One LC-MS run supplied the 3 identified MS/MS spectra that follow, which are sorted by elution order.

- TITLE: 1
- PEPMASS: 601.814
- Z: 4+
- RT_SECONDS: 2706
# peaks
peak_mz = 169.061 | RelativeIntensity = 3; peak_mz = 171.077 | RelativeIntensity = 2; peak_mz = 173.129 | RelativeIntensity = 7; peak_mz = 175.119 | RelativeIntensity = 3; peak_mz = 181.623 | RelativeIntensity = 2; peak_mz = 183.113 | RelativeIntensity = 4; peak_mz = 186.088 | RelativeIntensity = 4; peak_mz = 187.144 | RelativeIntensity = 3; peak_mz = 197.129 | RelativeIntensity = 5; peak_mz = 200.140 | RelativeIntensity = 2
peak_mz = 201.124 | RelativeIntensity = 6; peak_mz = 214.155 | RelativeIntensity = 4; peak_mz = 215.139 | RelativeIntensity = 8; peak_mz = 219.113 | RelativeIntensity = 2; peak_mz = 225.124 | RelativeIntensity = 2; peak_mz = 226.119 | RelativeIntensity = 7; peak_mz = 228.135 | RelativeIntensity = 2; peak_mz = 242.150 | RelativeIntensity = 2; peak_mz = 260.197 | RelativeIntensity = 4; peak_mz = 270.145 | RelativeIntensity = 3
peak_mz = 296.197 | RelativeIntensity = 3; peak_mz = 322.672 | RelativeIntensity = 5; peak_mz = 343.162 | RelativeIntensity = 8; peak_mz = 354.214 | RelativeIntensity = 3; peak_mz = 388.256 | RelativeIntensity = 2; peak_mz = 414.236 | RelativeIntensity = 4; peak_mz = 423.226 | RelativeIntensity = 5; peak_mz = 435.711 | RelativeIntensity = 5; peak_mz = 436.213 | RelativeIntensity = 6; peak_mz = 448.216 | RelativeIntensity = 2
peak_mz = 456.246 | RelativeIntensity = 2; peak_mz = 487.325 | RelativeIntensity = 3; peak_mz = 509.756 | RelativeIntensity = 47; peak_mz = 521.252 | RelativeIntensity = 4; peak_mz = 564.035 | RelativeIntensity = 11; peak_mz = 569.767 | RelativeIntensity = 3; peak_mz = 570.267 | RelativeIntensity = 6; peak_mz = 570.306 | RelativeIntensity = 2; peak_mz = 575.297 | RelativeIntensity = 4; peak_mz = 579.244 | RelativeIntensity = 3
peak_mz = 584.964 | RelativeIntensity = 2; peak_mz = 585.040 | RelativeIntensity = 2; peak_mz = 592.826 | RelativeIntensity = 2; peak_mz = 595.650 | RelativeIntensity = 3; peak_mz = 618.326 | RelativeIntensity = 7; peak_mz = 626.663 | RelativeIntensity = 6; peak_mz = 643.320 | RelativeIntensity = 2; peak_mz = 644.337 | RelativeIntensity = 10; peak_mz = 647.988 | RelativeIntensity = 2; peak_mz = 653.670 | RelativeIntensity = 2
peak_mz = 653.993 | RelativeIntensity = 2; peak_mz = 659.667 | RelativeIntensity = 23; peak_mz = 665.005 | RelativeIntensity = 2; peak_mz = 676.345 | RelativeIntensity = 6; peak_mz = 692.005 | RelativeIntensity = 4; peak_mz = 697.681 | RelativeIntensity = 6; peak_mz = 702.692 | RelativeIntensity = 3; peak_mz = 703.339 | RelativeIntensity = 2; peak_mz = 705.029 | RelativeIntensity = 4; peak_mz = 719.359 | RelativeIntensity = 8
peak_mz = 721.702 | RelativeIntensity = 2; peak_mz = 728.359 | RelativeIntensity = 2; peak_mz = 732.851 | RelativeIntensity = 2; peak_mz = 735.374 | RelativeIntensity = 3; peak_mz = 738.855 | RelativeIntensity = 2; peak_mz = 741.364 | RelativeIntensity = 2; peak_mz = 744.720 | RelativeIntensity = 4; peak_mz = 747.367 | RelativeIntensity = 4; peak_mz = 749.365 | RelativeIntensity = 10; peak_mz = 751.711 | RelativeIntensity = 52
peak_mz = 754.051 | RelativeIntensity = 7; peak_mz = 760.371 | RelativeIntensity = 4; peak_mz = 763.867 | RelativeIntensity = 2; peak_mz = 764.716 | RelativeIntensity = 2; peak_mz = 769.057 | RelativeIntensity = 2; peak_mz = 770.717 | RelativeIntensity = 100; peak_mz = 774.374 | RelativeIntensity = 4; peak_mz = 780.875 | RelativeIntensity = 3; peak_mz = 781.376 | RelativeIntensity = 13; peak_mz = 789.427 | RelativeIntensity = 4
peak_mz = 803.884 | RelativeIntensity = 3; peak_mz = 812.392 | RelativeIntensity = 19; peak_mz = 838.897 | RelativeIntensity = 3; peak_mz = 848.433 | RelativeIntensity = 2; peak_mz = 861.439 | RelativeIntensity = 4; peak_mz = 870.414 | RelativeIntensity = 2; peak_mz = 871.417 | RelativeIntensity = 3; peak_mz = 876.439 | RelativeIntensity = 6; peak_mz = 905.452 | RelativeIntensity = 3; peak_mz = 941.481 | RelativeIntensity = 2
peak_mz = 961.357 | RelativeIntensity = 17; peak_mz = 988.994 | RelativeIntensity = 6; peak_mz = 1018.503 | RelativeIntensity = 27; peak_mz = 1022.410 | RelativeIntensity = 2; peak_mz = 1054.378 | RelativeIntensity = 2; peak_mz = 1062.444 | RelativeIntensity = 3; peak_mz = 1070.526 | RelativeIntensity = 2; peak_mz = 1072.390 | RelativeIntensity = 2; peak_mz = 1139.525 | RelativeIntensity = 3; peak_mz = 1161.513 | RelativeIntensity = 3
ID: VTLNPQKPQAEQEENKFTFR (confidence 99%)
Bonds covered: 11 of 19
Identified fragments:
173.13: a2
175.12: y1
183.11: b2-H2O
201.12: b2
296.20: b3-H2O
570.31: y4
659.67: y16+++
697.68: y17+++
735.37: y18+++
763.87: y12++
769.06: y19+++
803.88: y13-NH3++
812.39: y13++
876.44: y14++
941.48: y7
988.99: y16++
1070.53: y8

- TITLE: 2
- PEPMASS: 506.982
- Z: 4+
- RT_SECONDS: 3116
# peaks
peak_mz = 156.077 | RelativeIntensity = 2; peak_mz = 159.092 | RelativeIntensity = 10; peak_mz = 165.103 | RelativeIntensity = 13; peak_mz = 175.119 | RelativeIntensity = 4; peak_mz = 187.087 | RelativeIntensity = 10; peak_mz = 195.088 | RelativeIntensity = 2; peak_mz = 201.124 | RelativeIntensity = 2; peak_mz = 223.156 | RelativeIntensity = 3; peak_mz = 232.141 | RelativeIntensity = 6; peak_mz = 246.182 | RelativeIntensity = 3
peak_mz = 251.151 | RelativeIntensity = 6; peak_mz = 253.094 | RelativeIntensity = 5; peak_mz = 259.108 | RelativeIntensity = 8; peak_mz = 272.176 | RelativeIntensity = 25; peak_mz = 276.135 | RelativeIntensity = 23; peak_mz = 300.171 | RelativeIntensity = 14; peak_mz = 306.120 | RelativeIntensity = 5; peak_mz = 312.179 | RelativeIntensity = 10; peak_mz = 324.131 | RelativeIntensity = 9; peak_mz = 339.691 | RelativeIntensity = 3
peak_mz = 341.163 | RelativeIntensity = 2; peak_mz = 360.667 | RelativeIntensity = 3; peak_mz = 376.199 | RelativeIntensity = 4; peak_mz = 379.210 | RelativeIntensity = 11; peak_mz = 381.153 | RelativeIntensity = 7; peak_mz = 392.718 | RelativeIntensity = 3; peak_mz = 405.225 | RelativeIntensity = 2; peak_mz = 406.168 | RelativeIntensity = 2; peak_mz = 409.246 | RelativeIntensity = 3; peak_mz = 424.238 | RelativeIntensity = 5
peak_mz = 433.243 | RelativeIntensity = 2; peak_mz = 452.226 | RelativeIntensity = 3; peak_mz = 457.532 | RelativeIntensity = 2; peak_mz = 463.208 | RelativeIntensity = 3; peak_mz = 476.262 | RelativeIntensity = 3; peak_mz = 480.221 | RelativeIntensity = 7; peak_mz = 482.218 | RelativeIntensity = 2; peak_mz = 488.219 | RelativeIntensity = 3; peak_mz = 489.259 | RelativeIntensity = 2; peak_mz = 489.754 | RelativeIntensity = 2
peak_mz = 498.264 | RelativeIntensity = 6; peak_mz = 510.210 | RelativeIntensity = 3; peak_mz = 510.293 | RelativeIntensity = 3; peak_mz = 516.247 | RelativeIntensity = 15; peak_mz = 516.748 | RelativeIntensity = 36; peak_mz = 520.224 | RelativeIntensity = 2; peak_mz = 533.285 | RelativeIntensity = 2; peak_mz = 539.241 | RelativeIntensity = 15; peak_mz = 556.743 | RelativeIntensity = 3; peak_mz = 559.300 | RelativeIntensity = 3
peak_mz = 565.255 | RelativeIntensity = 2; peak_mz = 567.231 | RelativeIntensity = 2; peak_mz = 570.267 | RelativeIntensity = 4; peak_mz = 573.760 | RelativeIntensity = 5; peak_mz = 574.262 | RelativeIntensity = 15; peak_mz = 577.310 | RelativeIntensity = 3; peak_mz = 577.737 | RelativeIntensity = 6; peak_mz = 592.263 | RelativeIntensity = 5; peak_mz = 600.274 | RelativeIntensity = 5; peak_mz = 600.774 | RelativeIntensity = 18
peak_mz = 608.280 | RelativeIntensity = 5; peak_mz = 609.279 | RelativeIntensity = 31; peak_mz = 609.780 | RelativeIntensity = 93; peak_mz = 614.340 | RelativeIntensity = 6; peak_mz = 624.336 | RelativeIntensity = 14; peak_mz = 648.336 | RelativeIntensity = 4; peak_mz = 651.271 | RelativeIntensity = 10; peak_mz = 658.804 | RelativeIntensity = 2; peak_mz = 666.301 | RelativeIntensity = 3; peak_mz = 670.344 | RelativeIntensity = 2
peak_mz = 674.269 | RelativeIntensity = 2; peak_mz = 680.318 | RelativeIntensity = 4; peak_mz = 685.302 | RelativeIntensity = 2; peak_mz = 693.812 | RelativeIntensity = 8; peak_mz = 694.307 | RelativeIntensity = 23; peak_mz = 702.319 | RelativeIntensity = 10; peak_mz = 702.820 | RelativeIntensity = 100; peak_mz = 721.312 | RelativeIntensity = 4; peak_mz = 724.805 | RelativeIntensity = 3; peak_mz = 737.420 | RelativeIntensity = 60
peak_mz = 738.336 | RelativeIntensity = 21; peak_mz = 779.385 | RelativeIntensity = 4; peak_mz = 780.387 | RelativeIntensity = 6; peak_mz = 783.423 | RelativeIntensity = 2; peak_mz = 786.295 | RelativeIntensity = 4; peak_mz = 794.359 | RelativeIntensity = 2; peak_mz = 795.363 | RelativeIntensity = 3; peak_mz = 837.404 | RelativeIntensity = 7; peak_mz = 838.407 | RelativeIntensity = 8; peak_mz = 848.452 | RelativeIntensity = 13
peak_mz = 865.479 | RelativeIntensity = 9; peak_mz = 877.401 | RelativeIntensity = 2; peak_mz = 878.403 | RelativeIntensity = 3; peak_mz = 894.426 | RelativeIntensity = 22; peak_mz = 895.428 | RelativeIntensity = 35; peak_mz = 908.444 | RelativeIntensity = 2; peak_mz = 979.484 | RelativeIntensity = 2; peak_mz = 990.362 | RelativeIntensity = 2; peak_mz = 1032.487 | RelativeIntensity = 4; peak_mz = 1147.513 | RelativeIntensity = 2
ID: HIPGATFFDIDHC(cam)SDHR (confidence 90%)
Bonds covered: 11 of 16
Identified fragments:
175.12: y1
223.16: a2
251.15: b2
312.18: y2
405.23: b4
406.17: y6++
476.26: b5
520.22: y8++
559.30: b6-H2O
577.31: b6
577.74: y9++
592.26: y15+++
651.27: y10++
674.27: y5
724.81: y11++
Another precursor seems to contribute: LWADHGVQAC(cam)FGR (3+), giving y2 232.14, b2 300.17, y3 379.21, y4 539.24, b6 680.32, y6 738.34, b7 779.39, y7 837.40, y8 894.43

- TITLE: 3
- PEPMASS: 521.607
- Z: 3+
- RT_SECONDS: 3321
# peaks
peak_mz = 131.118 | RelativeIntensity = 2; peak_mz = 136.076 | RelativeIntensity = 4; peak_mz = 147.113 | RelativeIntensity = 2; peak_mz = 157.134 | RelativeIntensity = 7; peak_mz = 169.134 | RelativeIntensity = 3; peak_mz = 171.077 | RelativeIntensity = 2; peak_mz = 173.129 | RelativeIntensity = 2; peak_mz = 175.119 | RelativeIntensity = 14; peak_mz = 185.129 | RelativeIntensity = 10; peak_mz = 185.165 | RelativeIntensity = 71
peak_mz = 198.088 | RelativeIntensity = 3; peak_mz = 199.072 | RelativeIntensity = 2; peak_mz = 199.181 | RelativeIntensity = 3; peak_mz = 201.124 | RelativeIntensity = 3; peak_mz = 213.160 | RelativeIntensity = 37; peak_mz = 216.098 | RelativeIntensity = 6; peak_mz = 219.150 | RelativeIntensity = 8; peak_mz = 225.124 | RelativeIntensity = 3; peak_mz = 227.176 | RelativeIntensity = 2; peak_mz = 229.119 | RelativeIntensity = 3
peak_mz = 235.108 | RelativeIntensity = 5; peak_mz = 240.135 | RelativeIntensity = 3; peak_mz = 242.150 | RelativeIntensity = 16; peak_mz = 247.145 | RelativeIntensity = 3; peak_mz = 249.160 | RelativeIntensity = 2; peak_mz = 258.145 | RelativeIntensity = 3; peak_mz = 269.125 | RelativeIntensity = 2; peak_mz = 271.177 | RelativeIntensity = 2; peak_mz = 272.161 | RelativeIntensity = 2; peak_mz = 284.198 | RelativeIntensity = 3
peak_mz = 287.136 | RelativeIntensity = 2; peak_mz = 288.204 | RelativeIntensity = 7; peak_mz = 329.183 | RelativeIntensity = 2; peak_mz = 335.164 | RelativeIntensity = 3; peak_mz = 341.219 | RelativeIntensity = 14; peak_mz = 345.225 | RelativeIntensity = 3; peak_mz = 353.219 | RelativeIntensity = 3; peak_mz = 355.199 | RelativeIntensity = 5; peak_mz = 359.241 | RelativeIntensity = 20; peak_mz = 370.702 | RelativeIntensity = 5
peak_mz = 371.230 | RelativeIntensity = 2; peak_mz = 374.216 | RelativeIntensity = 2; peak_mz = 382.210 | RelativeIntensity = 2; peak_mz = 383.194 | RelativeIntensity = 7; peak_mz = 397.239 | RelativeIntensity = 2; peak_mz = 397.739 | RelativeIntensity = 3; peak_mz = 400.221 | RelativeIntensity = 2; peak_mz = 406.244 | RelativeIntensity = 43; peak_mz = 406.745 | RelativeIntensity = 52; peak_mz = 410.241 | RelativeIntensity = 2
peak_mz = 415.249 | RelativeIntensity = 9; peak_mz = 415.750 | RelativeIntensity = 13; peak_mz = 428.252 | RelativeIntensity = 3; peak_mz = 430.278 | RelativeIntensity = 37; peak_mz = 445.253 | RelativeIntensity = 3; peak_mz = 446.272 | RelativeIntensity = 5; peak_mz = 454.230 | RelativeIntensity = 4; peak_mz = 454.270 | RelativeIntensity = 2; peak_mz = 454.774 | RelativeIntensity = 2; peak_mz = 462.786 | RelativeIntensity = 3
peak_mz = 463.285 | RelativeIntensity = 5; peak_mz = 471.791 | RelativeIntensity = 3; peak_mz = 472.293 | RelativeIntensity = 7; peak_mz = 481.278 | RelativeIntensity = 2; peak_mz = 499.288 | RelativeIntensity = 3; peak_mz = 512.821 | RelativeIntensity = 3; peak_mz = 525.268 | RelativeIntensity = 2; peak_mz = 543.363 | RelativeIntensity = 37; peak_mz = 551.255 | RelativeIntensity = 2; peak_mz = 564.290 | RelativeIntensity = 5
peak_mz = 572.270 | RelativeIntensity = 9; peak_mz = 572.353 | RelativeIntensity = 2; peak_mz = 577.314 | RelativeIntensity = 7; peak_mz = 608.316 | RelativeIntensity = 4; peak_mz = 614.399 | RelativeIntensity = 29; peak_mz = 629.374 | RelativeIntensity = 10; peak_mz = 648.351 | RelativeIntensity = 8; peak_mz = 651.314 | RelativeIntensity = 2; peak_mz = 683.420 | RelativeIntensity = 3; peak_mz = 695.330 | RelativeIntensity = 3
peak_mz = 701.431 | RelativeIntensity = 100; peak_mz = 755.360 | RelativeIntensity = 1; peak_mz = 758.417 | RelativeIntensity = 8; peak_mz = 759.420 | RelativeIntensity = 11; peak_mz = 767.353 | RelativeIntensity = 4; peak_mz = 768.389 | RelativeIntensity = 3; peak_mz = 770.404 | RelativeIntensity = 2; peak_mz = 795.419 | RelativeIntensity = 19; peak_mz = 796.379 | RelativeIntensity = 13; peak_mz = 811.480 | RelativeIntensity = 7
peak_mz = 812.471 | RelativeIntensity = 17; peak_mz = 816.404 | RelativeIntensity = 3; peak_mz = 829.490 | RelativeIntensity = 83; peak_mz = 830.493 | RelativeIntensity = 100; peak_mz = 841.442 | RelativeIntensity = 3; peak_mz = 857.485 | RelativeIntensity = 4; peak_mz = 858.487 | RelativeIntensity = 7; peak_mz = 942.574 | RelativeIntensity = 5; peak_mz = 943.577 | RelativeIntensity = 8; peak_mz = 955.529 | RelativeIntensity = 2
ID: GEKEQPVFAMTGLR (confidence 90%)
Bonds covered: 9 of 13; Protein: Acylglycerol kinase, mitochondrial (Agk, G3HGK7); Residues: 197-210; Taxon: Cricetulus griseus
Identified fragments:
175.12: y1
271.18: y2-NH3
288.20: y2
335.16: b6++
345.23: y3
446.27: y4
572.27: b5
577.31: y5
648.35: y6
651.31: b6-H2O
768.39: b7
795.42: y7
Another precursor seems to contribute: VLQSALAAIR (2+), giving b2 213.16, b3 341.22, y3 359.24, b4 428.25, y4 430.28, b5 499.29, y5 543.36, y6 614.40, y7 701.43, y8 829.49, y9 942.57

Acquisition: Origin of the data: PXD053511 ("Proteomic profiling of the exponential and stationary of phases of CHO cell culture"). Species sampled: Cricetulus griseus. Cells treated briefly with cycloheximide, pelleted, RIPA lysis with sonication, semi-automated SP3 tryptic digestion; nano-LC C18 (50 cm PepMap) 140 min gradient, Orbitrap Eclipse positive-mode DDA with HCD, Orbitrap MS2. The sample: strain: CHO-K1GS (non-antibody producing); material: cell pellet; medium: CD FortiCHO with 4 mM L-glutamine; treatment: cycloheximide before harvest; dose: 100 µg/ml for 5 min; time: 96 h (exponential phase). The enzyme used for digestion was trypsin. Instrument: Orbitrap Eclipse; fragmentation: HCD.